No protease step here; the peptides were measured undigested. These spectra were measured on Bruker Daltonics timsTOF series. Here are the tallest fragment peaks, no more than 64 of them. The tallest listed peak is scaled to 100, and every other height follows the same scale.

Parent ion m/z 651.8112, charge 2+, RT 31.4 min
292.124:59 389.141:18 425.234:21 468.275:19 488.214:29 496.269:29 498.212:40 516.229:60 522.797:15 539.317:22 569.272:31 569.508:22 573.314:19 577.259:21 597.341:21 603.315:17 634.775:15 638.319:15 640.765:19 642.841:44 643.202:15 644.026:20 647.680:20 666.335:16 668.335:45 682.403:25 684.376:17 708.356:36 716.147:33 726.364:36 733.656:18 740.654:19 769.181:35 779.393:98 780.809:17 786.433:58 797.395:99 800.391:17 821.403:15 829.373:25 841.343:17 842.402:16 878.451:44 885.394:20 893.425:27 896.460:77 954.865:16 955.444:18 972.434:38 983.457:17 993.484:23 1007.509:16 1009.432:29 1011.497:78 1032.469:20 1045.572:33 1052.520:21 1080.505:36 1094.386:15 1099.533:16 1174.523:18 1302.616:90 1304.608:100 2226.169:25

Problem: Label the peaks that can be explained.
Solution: 292.124 (y2), 389.141 (y3-18), 468.275 (int KEPL), 488.214 (y4-18), 496.269 (int PLAVD), 498.212 (b4-18), 516.229 (b4), 577.259 (y5), 708.356 (b6-18), 726.364 (b6), 779.393 (b7-18), 797.395 (b7), 878.451 (b8-18), 896.460 (b8), 993.484 (b9-18), 1011.497 (b9), 1080.505 (b10-18), 1302.616 (precursor)

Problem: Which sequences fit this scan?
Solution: EEKEPLAVDSW - 99%

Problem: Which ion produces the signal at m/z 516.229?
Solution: The peak at m/z 516.229 is assigned to b4, which represents the first 4 residues (EEKE), charge 1+.